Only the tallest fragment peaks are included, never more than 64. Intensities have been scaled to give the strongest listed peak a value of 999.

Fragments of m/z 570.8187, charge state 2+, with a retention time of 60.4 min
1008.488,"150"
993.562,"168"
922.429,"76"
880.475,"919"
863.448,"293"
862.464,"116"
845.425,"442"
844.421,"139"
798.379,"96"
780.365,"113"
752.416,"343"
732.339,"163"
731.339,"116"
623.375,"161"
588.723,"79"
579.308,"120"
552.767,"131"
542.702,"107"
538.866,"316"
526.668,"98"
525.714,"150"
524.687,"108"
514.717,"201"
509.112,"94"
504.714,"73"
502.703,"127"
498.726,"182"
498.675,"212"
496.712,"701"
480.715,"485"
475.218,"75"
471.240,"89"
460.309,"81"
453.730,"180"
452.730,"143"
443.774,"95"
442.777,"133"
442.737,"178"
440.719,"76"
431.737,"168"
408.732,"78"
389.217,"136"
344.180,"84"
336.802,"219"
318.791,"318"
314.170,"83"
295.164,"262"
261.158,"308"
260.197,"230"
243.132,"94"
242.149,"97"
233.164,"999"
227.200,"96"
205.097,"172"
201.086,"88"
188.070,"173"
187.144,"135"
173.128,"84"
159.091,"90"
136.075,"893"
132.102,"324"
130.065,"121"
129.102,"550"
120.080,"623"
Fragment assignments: 132.10 y1 +L, 260.20 y2 +K, 460.31 y4 +TV, 623.38 y5 +Y, 752.42 y6 +E, 880.48 y7 +Q, 993.56 y8 +L, 261.16 b2 +FL, 389.22 b3 +Q, 862.46 y7-H2O, 863.45 y7-NH3, 431.74 y7-H2O²⁺, 233.16 a2, 242.15 internal LQ, 120.08 F immonium, 136.08 Y immonium
Peptide: FLQEYTVKL [0.99]
Modified residues: none
Calculated monoisotopic mass: 1139.6227 Da
Error: +0.2 ppm
Share of listed intensity explained: 42%
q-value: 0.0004
Neutral mass: 1139.623 Da
Order not fixed by the main ion series: T6-V7

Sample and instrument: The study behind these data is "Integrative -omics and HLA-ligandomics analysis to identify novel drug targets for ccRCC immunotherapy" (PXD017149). Taxonomy: Homo sapiens. Conditions of this sample: material: tumor tissue; clinical group: clear cell renal cell carcinoma; extract: HLA class I peptides (W6/32 immunoprecipitation). Prep note: protease digestion skipped. Fragment spectra were generated by HCD and measured on LTQ Orbitrap.